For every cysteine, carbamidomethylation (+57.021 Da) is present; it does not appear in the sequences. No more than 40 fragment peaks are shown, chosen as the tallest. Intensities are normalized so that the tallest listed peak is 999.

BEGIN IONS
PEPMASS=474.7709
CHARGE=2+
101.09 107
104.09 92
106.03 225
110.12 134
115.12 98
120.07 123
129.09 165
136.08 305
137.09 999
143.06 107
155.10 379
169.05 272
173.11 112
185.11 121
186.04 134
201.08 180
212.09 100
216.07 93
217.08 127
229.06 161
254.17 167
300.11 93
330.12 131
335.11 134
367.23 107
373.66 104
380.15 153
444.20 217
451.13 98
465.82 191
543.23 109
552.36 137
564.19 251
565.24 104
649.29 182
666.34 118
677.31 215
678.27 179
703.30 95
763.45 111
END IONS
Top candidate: QGPNANLVK[Label:13C(6)15N(2)]
Confidence: very strong
Precursor error: -0.8 ppm | Intensity explained: 50% | Protein: Cohesin subunit SA-2 (STAG2, Q8N3U4) | Taxon: Homo sapiens | Measured neutral mass: 947.527 Da | Order not fixed by the main ion series: Q1-G2, A5-N6
Annotation: a1 at 101.09; y1-18 at 137.09; y1 at 155.10; b2-17 at 169.05; b2 at 186.04; y2 at 254.17; y3 at 367.23; b4-17 at 380.15; b5-17 at 451.13; precursor-18(2+) at 465.82; y5 at 552.36; b6-18 at 564.19; y6 at 666.34; b7-18 at 677.31; y7 at 763.45

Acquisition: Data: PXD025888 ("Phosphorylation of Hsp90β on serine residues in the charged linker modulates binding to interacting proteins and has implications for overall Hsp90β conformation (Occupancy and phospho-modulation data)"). Derived from Homo sapiens. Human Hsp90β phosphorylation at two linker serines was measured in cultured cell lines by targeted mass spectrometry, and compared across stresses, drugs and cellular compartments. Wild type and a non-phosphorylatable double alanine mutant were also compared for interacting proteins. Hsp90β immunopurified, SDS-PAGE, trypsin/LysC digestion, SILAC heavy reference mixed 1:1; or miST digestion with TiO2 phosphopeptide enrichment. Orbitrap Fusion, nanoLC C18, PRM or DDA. Instrument used: Orbitrap Fusion. The fragment scans are low resolution (about ±0.5 m/z).